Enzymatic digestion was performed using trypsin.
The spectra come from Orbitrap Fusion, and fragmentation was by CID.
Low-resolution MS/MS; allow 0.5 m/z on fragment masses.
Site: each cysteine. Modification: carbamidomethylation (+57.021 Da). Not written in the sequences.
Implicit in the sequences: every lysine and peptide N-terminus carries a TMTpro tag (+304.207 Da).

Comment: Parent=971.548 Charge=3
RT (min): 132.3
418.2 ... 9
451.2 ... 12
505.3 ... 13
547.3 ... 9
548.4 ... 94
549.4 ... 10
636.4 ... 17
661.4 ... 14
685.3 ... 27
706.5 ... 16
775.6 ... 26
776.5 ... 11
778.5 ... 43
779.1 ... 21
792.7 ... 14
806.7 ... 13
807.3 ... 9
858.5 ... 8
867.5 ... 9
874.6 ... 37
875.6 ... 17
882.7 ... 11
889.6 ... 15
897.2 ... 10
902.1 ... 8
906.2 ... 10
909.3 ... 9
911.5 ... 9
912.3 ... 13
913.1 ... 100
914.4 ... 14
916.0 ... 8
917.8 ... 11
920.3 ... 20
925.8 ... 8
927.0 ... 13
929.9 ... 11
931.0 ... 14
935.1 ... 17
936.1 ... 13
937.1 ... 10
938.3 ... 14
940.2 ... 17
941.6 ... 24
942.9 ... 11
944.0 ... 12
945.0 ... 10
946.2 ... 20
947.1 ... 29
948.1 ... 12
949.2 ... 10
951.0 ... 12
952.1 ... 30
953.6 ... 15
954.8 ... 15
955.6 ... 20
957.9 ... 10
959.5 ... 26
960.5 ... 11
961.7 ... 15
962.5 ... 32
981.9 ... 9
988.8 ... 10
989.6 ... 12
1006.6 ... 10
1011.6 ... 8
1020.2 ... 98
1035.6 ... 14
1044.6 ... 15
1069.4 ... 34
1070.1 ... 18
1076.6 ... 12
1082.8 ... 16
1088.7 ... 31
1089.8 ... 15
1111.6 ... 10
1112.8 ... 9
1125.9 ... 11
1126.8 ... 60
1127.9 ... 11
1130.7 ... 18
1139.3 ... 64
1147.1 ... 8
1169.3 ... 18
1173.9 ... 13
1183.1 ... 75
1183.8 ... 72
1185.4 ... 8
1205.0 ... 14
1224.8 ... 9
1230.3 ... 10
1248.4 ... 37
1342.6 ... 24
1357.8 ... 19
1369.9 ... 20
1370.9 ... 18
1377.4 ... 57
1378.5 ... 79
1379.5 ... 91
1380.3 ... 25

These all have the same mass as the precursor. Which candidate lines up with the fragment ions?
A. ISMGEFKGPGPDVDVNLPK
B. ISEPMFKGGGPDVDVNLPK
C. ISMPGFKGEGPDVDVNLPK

C: ISMPGFKGEGPDVDVNLPK.

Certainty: firm, 99%
Peaks accounted for:
451.2 → y1
505.3 → b2
548.4 → y2
549.4 → y2 13C
636.4 → b3
661.4 → y3
775.6 → y4
776.5 → y4 13C
778.5 → b9++
807.3 → b10++
874.6 → y5
875.6 → y5 13C
913.1 → b12++
962.5 → b13++
988.8 → y13++
989.6 → y6
1020.2 → b14++
1069.4 → b15++
1088.7 → y7
1089.8 → y7 13C
1126.8 → b16++
1139.3 → y16++
1183.1 → b17++
1205.0 → y17++
1248.4 → y18++
1357.8 → y10
1369.9 → b7
1370.9 → b7 13C